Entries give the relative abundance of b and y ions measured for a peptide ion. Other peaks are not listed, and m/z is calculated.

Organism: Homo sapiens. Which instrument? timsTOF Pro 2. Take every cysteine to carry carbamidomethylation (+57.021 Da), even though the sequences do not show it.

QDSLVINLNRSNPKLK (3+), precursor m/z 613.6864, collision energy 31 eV
1) 244.0928: 54% (b2)
2) 331.1248: 81% (b3)
3) 485.3446: 40% (y4)
4) 543.2773: 58% (b5)
5) 592.3489: 69% (y10++)
6) 648.8909: 100% (y11++)
7) 686.4196: 63% (y6)
8) 698.4252: 77% (y12++)
9) 726.3837: 7% (b13++)
10) 790.4312: 56% (b14++)
11) 798.4832: 97% (y14++)
12) 846.9732: 60% (b15++)
13) 855.9967: 79% (y15++)
14) 883.4883: 40% (b8)

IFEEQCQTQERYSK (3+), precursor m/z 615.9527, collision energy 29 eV
1) 234.1448: 15% (y2)
2) 261.1598: 24% (b2)
3) 390.2024: 22% (b3)
4) 405.7089: 21% (y6++)
5) 519.2449: 28% (b4)
6) 553.3093: 11% (y4)
7) 600.2773: 26% (y9++)
8) 647.3035: 25% (b5)
9) 664.3066: 68% (y10++)
10) 682.3519: 34% (y5)
11) 728.8279: 44% (y11++)
12) 793.3492: 100% (y12++)
13) 807.3342: 9% (b6)
14) 810.4105: 16% (y6)
15) 866.8834: 84% (y13++)
16) 911.4581: 30% (y7)
17) 1039.5167: 21% (y8)
18) 1199.5474: 9% (y9)

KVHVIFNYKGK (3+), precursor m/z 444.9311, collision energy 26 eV
1) 228.1707: 50% (b2)
2) 289.1947: 44% (b5++)
3) 332.2292: 11% (y3)
4) 362.7289: 51% (b6++)
5) 365.2296: 86% (b3)
6) 378.7056: 100% (y6++)
7) 419.7503: 36% (b7++)
8) 435.2476: 56% (y7++)
9) 464.2980: 63% (b4)
10) 495.2926: 55% (y4)
11) 553.3113: 79% (y9++)
12) 577.3820: 79% (b5)
13) 602.8455: 49% (y10++)
14) 609.3355: 56% (y5)
15) 724.4504: 24% (b6)
16) 756.4039: 65% (y6)
17) 838.4934: 17% (b7)
18) 869.4880: 65% (y7)
19) 968.5564: 56% (y8)

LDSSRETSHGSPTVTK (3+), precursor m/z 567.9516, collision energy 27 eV
1) 248.1605: 83% (y2)
2) 413.7245: 84% (y8++)
3) 457.2405: 50% (y9++)
4) 507.7644: 87% (y10++)
5) 545.3293: 41% (y5)
6) 579.2627: 86% (b11++)
7) 632.3614: 48% (y6)
8) 678.3129: 100% (b13++)
9) 689.3828: 58% (y7)
10) 693.8522: 34% (y13++)
11) 727.8472: 87% (b14++)
12) 737.3682: 92% (y14++)
13) 789.3737: 53% (b7)
14) 794.8817: 60% (y15++)
15) 876.4058: 43% (b8)

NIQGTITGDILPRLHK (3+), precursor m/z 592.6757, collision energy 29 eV
1) 228.1343: 49% (b2)
2) 284.1717: 17% (y2)
3) 325.7085: 24% (y5++)
4) 356.1928: 27% (b3)
5) 413.2143: 34% (b4)
6) 438.7925: 47% (y7++)
7) 514.2620: 28% (b5)
8) 524.8167: 35% (y9++)
9) 575.3406: 37% (y10++)
10) 631.8826: 65% (y11++)
11) 650.4097: 64% (y5)
12) 682.4064: 33% (y12++)
13) 690.3857: 52% (b13++)
14) 710.9172: 100% (y13++)
15) 728.3937: 46% (b7)
16) 763.4937: 25% (y6)
17) 774.9465: 75% (y14++)
18) 831.4885: 33% (y15++)
19) 876.5778: 18% (y7)
20) 900.4421: 35% (b9)
21) 991.6047: 18% (y8)
22) 1013.5262: 26% (b10)
23) 1048.6262: 25% (y9)
24) 1149.6738: 29% (y10)
25) 1420.8270: 23% (y13)

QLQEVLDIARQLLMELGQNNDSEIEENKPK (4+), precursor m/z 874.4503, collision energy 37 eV
1) 499.2511: 62% (b4)
2) 598.3195: 57% (b5)
3) 708.8337: 79% (y12++)
4) 760.9434: 67% (b13++)
5) 801.3737: 100% (y14++)
6) 826.4305: 45% (b7)
7) 857.9158: 56% (y15++)
8) 890.9849: 91% (b15++)
9) 947.5270: 61% (b16++)
10) 986.5153: 82% (y8)
11) 987.9573: 88% (y17++)
12) 1044.4993: 46% (y18++)
13) 1073.5474: 43% (y9)
14) 1294.7114: 48% (b11)
15) 1416.6602: 19% (y12)
16) 1520.8795: 26% (b13)